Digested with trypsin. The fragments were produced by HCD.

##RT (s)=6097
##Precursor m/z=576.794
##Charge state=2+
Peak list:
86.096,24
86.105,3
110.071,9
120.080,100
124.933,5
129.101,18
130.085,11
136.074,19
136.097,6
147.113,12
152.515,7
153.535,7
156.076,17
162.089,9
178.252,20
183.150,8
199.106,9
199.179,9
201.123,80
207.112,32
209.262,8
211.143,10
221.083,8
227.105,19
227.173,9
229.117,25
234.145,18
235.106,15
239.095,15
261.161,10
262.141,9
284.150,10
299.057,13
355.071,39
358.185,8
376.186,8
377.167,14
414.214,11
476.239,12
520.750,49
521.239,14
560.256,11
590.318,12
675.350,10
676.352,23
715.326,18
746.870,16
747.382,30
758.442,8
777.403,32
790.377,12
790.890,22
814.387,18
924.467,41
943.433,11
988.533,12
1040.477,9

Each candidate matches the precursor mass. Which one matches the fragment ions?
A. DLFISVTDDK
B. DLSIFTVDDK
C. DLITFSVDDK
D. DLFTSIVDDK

D, peptide DLFTSIVDDK. How many b and y ions does each candidate match? 7 for A, 6 for B, 7 for C and 9 for D.

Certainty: very strong, 99%
Marked peaks: 147.11: y1 +K, 262.14: y2 +D, 377.17: y3 +D, 476.24: y4 +V, 676.35: y6 +SI, 777.40: y7 +T, 924.47: y8 +F, 229.12: b2 +DL, 376.19: b3 +F, 129.10: y1-H2O, 130.09: y1-NH3, 201.12: a2, 86.10: imm(L/I), 120.08: imm(F)